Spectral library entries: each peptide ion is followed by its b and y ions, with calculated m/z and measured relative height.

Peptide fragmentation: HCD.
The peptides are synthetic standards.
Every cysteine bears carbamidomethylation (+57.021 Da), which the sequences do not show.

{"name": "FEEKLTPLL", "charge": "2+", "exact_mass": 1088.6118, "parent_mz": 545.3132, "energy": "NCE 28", "mass_to_charge": [132.1019, 245.1860, 277.1183, 342.2387, 374.6974, 406.1609, 423.2238, 443.2864, 471.7790, 479.7658, 534.2559, 556.3705, 647.3399, 684.4655, 748.3876, 813.5081, 845.4404, 942.5506, 958.5244], "abundance": [80, 17, 64, 74, 5, 12, 100, 13, 1, 23, 9, 1, 17, 12, 94, 72, 14, 22, 68], "ann": ["y1", "y2", "b2", "y3", "b6++", "b3", "b7++", "y4", "y8++", "b8++", "b4", "y5", "b5", "y6", "b6", "y7", "b7", "y8", "b8"]}

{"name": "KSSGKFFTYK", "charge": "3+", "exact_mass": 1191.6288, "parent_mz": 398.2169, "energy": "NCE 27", "mass_to_charge": [147.1128, 206.1155, 216.1343, 244.6450, 279.6497, 303.1663, 310.1761, 318.1792, 353.1840, 360.1878, 391.7134, 411.2238, 417.2314, 442.2372, 445.7422, 488.2827, 489.2582, 523.7689, 532.7742, 558.2922, 635.3511, 705.3607, 782.4196, 833.4556, 883.4672, 890.4771, 977.5091], "abundance": [33, 1, 2, 2, 4, 1, 30, 6, 11, 12, 2, 37, 5, 2, 12, 17, 33, 14, 100, 41, 2, 22, 1, 2, 1, 7, 1], "ann": ["y1", "y3++", "b2", "b5++", "y4++", "b3", "y2", "b6++", "y5++", "b4", "b7++", "y3", "y6++", "b8++", "y7++", "b5", "y8++", "b9++", "y9++", "y4", "b6", "y5", "b7", "y6", "b8", "y7", "y8"]}

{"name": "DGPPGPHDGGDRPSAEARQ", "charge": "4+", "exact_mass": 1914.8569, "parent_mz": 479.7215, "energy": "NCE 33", "mass_to_charge": [147.0764, 173.0557, 252.1323, 270.1085, 329.6508, 367.1612, 374.2146, 379.6932, 415.6750, 424.1827, 457.7438, 465.8835, 498.2344, 503.2572, 515.2573, 517.2416, 543.7679, 549.5925, 572.2787, 574.2944, 581.9434, 600.9506, 629.7922, 661.3264, 698.3217, 746.8480, 758.3792, 775.3588, 823.8851, 914.4802], "abundance": [2, 4, 1, 2, 1, 1, 4, 1, 1, 1, 5, 13, 18, 1, 1, 22, 2, 100, 21, 1, 18, 1, 21, 1, 7, 5, 4, 8, 4, 1], "ann": ["y1", "b2", "y4++", "b3", "b7++", "b4", "y3", "y7++", "b9++", "b5", "y8++", "y13+++", "y14+++", "y4", "y9++", "y15+++", "y10++", "y16+++", "y11++", "y5", "y17+++", "y18+++", "y12++", "y6", "y13++", "y14++", "y7", "y15++", "y16++", "y8"]}

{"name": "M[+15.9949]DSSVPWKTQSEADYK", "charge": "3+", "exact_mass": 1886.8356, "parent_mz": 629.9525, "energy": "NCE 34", "mass_to_charge": [147.1128, 263.0696, 310.1761, 350.1017, 425.2031, 437.1337, 496.2402, 535.2617, 536.2021, 625.2828, 628.3013, 633.2549, 676.8277, 712.3148, 726.3619, 769.8779, 813.3939, 840.3734, 870.9074, 941.4211, 1069.5160, 1255.5953, 1352.6481], "abundance": [38, 69, 100, 20, 9, 8, 16, 12, 2, 8, 15, 4, 75, 27, 5, 2, 8, 15, 3, 60, 32, 8, 16], "ann": ["y1", "b2", "y2", "b3", "y3", "b4", "y4", "y9++", "b5", "y5", "y10++", "b6", "y11++", "y6", "y12++", "y13++", "y14++", "y7", "y15++", "y8", "y9", "y10", "y11"]}

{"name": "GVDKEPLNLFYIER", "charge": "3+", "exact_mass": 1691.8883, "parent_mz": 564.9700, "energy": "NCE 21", "mass_to_charge": [157.0972, 175.1190, 209.1264, 272.1241, 290.6581, 304.1616, 313.6609, 364.1923, 370.2029, 400.2191, 417.2456, 420.7343, 427.2243, 477.7558, 483.7664, 529.2617, 534.2979, 557.3006, 580.3090, 582.8242, 626.3144, 638.8323, 647.3455, 711.3930, 727.3774, 739.3985, 759.8956, 768.9065, 840.4614, 853.4414, 954.5043, 966.5255, 1113.5939, 1164.6411, 1276.6572, 1293.6837], "abundance": [21, 4, 1, 2, 13, 9, 5, 25, 4, 2, 37, 11, 39, 7, 56, 6, 1, 14, 100, 2, 5, 3, 1, 3, 60, 13, 1, 37, 11, 29, 7, 17, 3, 1, 1, 1], "ann": ["b2", "y1", "y3++", "b3", "y4++", "y2", "b6++", "y5++", "b7++", "b4", "y3", "y6++", "b8++", "y7++", "b9++", "b5", "y8++", "b10++", "y4", "y9++", "b6", "b11++", "y10++", "y11++", "y5", "b7", "b13++", "y12++", "y6", "b8", "y7", "b9", "b10", "y9", "b11", "y10"]}

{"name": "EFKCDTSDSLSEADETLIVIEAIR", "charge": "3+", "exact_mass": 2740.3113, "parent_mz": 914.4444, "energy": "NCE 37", "mass_to_charge": [175.1190, 277.1183, 359.2401, 391.1629, 488.2827, 601.3668, 700.4352, 813.5193, 926.6033, 1027.6510, 1156.6936, 1271.7206, 1342.7577, 1558.8323], "abundance": [37, 8, 25, 9, 24, 44, 77, 100, 40, 28, 22, 22, 20, 10], "ann": ["y1", "b2", "y3", "b6++", "y4", "y5", "y6", "y7", "y8", "y9", "y10", "y11", "y12", "y14"]}

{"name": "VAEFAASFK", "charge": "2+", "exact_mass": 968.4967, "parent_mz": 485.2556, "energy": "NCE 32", "mass_to_charge": [147.1128, 171.1128, 262.1474, 294.1812, 300.1554, 381.2133, 452.2504, 523.2875, 670.3559, 799.3985, 870.4356], "abundance": [28, 93, 2, 26, 14, 44, 36, 46, 71, 100, 86], "ann": ["y1", "b2", "y5++", "y2", "b3", "y3", "y4", "y5", "y6", "y7", "y8"]}

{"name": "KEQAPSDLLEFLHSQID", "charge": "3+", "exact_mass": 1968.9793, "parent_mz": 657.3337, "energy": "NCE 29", "mass_to_charge": [134.0448, 247.1288, 378.6798, 386.2034, 435.2218, 457.2405, 491.7638, 556.2852, 599.2784, 629.8193, 712.3624, 754.8908, 756.3522, 859.4308, 862.4361, 869.4363, 918.9781, 982.5204, 988.4734, 1101.5575, 1111.5630, 1371.7155], "abundance": [52, 44, 14, 8, 14, 19, 7, 5, 14, 12, 13, 16, 43, 17, 100, 58, 26, 10, 22, 8, 14, 6], "ann": ["y1", "y2", "b7++", "b3", "b8++", "b4", "b9++", "b10++", "y5", "b11++", "y6", "b13++", "b7", "y7", "b15++", "b8", "b16++", "b9", "y8", "y9", "b10", "b12"]}

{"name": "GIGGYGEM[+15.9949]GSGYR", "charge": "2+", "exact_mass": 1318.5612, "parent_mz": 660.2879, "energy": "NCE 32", "mass_to_charge": [171.1128, 175.1190, 228.1343, 285.1557, 338.1823, 343.6500, 395.2037, 408.1713, 436.6820, 448.2191, 482.2358, 518.2136, 539.2573, 546.7244, 575.2351, 631.7772, 686.2927, 781.3185, 815.3352, 872.3567, 1035.4200, 1092.4415, 1149.4629], "abundance": [36, 28, 19, 13, 4, 7, 21, 2, 6, 2, 12, 44, 58, 5, 16, 4, 42, 4, 19, 100, 14, 10, 60], "ann": ["b2", "y1", "b3", "b4", "y2", "y6++", "y3", "y7++", "y8++", "b5", "y4", "y9++", "y5", "y10++", "y11++", "y12++", "y6", "b8", "y7", "y8", "y9", "y10", "y11"]}

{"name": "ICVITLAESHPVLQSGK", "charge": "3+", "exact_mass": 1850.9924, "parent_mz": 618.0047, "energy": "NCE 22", "mass_to_charge": [147.1128, 204.1343, 274.1220, 291.1663, 364.7187, 373.1904, 419.2249, 433.2481, 476.7642, 486.2745, 532.3090, 541.2855, 562.7921, 576.8040, 587.3221, 611.3184, 633.3461, 660.8527, 683.8699, 700.4062, 717.3947, 728.4301, 740.4119, 771.4433, 781.4240, 789.9461, 824.9400, 865.4890, 869.9614, 900.4859, 952.5211, 1081.5636, 1152.6007], "abundance": [1, 1, 39, 1, 1, 17, 1, 1, 2, 4, 1, 2, 2, 8, 1, 1, 9, 1, 30, 1, 1, 6, 52, 1, 1, 100, 1, 1, 24, 1, 1, 1, 1], "ann": ["y1", "y2", "b2", "y3", "y7++", "b3", "y4", "y8++", "y9++", "b4", "y5", "y10++", "b10++", "y11++", "b5", "b11++", "y12++", "b12++", "y13++", "b6", "b13++", "y7", "y14++", "b7", "b14++", "y15++", "b15++", "y8", "y16++", "b8", "y9", "y10", "y11"]}